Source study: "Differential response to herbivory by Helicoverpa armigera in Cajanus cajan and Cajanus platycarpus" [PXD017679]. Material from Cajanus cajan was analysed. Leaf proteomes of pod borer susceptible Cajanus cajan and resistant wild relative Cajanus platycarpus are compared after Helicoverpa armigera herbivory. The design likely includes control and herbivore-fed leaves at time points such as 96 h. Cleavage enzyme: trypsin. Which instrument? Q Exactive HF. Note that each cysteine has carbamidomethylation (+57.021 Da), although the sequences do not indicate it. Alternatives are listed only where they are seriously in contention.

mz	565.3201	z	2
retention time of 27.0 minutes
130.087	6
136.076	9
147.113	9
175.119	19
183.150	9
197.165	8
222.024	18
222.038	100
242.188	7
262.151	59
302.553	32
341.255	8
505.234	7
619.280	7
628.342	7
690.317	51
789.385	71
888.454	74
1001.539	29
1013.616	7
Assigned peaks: y1 at 175.12, y2 at 262.15, y5 at 505.23, y6 at 619.28, y7 at 690.32, y8 at 789.39, y9 at 888.45, y10 at 1001.54, b2 at 242.19, b3 at 341.26
Rank 1: KLVVANAGDSR (prob. 99%)
Elemental formula: C47H84N16O16 | Theoretical neutral mass: 1128.6251 Da | Error: +0.5 ppm | Bonds covered: 8 of 10 | Protein: protein-serine/threonine phosphatase (KK1_039065, A0A151RAG9) | Residues: 172-182 | Species: Cajanus cajan | Measured neutral mass: 1128.626 Da | Residues the ladder does not order: A7-D9